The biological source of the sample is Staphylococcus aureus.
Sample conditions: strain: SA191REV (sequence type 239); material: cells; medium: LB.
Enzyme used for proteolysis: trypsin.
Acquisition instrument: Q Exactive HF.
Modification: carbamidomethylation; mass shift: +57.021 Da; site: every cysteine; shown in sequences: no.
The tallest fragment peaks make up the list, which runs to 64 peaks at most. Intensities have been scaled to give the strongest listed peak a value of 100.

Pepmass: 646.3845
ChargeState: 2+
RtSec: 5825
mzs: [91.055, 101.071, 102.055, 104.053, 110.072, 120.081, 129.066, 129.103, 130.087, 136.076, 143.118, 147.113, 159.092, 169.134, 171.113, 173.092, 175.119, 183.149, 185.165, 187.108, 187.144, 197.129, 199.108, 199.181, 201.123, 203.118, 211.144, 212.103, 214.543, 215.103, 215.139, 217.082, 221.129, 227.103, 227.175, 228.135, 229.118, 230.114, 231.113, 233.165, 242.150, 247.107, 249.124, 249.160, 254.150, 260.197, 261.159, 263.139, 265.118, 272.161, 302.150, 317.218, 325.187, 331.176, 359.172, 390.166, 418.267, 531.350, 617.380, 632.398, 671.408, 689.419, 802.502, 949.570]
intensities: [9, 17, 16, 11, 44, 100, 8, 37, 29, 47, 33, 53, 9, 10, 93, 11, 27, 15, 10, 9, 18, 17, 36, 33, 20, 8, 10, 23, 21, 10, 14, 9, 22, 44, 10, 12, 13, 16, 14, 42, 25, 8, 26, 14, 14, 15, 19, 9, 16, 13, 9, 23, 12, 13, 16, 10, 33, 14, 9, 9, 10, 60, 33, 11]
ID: IGATFIGTLTGLK (50%); or LGATFIGTLTGLK (50%)
Assignments for the first candidate: 120.081 immonium F, 171.113 b2, 689.419 y7, 147.113 y1, 129.103 y1-H2O, 143.118 a2, 802.502 y8, 418.267 y4, 130.087 y1-NH3, 242.150 b3, 317.218 y3, 212.103 int(GAT-H2O), 230.114 int(GAT), 260.197 y2, 254.150 int(IGT-H2O), 531.350 y5, 272.161 int(IGT), 325.187 b4-H2O, 949.570 y9, 671.408 y7-H2O, 632.398 y6